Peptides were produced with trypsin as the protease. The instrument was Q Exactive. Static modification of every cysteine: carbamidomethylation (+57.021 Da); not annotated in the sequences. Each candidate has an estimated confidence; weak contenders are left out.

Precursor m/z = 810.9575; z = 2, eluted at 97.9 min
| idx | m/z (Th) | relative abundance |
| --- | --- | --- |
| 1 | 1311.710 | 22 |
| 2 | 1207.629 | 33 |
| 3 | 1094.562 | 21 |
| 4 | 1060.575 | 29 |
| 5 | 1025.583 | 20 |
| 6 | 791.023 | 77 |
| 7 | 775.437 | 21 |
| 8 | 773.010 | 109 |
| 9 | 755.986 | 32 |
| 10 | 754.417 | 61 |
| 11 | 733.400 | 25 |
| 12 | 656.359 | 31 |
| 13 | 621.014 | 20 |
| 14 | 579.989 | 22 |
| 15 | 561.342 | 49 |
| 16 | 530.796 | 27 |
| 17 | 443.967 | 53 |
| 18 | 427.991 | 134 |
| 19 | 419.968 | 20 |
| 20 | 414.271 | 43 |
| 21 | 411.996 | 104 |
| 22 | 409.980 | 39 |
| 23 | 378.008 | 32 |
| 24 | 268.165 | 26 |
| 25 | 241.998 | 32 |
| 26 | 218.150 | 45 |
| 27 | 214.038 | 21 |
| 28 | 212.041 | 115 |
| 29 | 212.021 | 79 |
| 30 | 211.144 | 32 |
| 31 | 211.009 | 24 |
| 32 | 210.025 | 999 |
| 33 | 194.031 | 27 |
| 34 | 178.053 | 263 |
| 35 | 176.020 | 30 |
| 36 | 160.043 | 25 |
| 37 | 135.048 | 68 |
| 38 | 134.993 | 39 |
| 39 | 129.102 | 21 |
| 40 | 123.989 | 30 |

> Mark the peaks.
754.42 (y15²⁺), 561.34 (y5), 218.15 (y2), 414.27 (y4), 1207.63 (b12), 211.14 (b2), 656.36 (y13²⁺), 1060.58 (b11), 530.80 (b11²⁺), 733.40 (b8), 1311.71 (y13), 775.44 (y7), 129.10 (y1-H2O), 1025.58 (y9)

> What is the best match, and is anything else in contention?
LPVASGAHIVDFPVAK
Estimated confidence: 0.99

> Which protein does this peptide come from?
L-serine dehydratase TdcG (tdcG, P42630), residues 96 to 111.

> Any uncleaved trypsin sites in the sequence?
The peptide contains none.